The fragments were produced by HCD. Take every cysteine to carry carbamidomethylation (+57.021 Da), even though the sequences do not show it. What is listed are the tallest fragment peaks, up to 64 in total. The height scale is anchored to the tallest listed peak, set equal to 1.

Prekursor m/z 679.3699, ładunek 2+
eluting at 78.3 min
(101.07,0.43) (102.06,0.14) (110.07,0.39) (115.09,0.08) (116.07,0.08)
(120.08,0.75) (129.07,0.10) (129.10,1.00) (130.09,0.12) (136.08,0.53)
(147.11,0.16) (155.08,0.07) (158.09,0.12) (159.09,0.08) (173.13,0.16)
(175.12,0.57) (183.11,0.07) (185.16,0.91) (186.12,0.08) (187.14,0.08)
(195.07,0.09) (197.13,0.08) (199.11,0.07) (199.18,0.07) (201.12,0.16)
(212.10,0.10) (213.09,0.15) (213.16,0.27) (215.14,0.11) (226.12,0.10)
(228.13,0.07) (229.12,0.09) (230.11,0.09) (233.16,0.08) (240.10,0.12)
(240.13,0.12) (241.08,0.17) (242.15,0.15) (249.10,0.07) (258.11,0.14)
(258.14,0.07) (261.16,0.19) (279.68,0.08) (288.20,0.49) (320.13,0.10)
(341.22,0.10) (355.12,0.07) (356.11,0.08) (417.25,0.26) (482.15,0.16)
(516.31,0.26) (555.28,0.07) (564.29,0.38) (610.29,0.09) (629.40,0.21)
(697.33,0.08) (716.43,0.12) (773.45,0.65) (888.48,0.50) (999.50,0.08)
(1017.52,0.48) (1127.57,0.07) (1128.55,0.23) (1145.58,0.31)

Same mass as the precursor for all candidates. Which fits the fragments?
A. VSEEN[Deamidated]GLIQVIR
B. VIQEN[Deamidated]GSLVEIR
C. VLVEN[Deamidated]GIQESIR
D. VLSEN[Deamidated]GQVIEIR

Option: B; peptide: VIQEN[Deamidated]GSLVEIR.

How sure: confident
Peak annotations: 185.16 a2+; 773.45 y7+; 175.12 y1+; 888.48 y8+; 288.20 y2+; 1017.52 y9+; 101.07 immonium Q; 564.29 y10-H2O++; 1145.58 y10+; 213.16 b2+; 516.31 y4+; 417.25 y3+; 1128.55 y10-NH3+; 629.40 y5+; 173.13 SL-CO internal; 201.12 SL internal; 242.15 IQ internal; 102.06 immonium E; 258.11 QE internal; 240.10 QE-H2O internal; 716.43 y6+; 158.09 y1-NH3+; 240.13 GSL-H2O internal; 341.22 b3+; 230.11 QE-CO internal; 229.12 VE internal; 999.50 y9-H2O+; 183.11 SL-H2O internal; 1127.57 y10-H2O+; 258.14 GSL internal